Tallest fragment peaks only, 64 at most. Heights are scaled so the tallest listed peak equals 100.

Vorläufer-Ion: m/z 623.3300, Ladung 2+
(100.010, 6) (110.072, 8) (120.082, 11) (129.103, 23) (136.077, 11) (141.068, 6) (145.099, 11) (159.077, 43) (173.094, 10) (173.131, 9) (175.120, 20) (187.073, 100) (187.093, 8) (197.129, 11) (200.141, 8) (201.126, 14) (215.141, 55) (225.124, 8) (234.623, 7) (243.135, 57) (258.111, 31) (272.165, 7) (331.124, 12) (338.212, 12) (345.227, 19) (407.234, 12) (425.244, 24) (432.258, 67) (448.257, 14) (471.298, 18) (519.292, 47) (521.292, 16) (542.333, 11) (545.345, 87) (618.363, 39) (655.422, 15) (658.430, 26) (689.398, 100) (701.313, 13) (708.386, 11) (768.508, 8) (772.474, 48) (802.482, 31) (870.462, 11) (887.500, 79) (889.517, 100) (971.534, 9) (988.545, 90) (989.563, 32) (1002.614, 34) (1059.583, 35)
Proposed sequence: DAATDNLLSGLR
Confidence: confident, 99%
Other possibilities: nothing close
Mods: none | Molecular formula: C51H88N16O20 | Monoisotopic mass: 1244.6361 Da | Precursor error: +7.5 ppm | Intensity explained: 48% | Bonds covered: 9 of 11
Fragment assignments:
145.099 → int. AT-28
159.077 → a2
173.094 → int. AT
173.131 → int. LS-28
175.120 → y1
187.073 → b2
201.126 → int. LS
258.111 → b3
345.227 → y3
432.258 → y4
521.292 → y10-18^2+
545.345 → y5
658.430 → y6
701.313 → b7
772.474 → y7
887.500 → y8
988.545 → y9
1059.583 → y10
Looks chimeric with: ELISLAVAATTR (2+), giving b2 243.135, y4 448.257, y5 519.292, y6 618.363, y7 689.398, y8 802.482, y9 889.517

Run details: Conditions of this sample: material: cells; genotype: wild type; treatment: electron donor: ethanol; dose: 20 mM; medium: sulfate basal medium with cobalt and vitamin B12; time: mid-exponential phase. The proteins were cleaved with trypsin. The measurements used Orbitrap Exploris 480 as the mass spectrometer and HCD for fragmentation.